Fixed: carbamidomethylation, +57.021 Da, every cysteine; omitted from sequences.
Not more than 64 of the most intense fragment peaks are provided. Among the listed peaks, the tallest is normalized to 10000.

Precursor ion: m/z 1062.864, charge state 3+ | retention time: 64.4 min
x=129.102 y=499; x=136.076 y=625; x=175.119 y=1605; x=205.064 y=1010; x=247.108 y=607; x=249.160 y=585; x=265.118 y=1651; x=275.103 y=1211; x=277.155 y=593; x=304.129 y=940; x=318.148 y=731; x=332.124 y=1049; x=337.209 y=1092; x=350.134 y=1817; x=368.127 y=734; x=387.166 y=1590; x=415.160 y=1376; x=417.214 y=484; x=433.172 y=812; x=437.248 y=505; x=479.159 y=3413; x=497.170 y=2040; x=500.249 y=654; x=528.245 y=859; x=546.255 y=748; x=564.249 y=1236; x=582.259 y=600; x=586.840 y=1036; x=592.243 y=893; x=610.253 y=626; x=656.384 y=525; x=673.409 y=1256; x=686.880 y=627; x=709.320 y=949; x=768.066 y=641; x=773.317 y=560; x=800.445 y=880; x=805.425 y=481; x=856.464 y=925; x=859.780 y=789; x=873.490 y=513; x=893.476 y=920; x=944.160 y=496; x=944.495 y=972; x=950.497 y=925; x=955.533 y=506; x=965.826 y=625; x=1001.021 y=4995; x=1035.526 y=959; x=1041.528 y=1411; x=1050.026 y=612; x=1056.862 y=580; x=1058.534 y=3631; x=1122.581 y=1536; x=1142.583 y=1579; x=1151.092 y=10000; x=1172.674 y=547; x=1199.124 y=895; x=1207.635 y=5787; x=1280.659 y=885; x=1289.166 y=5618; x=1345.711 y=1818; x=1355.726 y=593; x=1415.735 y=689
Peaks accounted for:
y1: 175.12
y6: 673.41
y6^2: 337.21
y8: 873.49
y8^2: 437.25
y11: 1172.67
y11^2: 586.84
y13^2: 686.88
y15^2: 800.45
y17^2: 893.48
y18^2: 950.50
y19^2: 1001.02
y20^2: 1058.53
y21^2: 1122.58
y22^2: 1151.09
y23^2: 1207.64
y24^2: 1289.17
y25^2: 1345.71
b3: 350.13
b4: 497.17
b5: 610.25
b6: 773.32
y6-NH3: 656.38
y8-NH3: 856.46
y9-NH3: 955.53
y13-NH3: 1355.73
y20-NH3^2: 1050.03
y22-NH3^2: 1142.58
y23-NH3^2: 1199.12
y24-NH3^2: 1280.66
b2-H2O: 275.10
b3-H2O: 332.12
b4-CH4SO: 433.17
b4-H2O: 479.16
b5-CH4SO: 546.26
b5-H2O: 592.24
b6-CH4SO: 709.32
a2: 265.12
a5: 582.26
prec-CH4SO^3: 1041.53
prec-H2O^3: 1056.86
GM(ox) internal: 205.06
IY-CO internal: 249.16
IY internal: 277.16
GM(ox)I internal: 318.15
YGM(ox) internal: 368.13
imm. Y: 136.08
Putative peptide: EYGM(ox)IYLGKDTNGENIAESLVAEGLATRR - secure
Chemical formula: C136H220N38O48S
Intensity explained: 84%
Protein match: Staphylococcal nuclease domain-containing protein 1 (SND1, Q7KZF4)
Residues: 108-136
Taxon: Homo sapiens
Neutral mass: 3185.570 Da
Order taken from the database: E1-G3, G13-E14, N15-I16, A17-E18, S19-V21, A22-E23, G24-R28

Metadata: The sample derives from Homo sapiens. Experimental condition: clinical group: histologically normal; time: fetal; material: ovary; extract: basic reversed-phase peptide fractionation; method: basic reversed-phase fractionation, LTQ Orbitrap Elite; fraction: 18. Protease used: trypsin. Note that fragmentation was by HCD.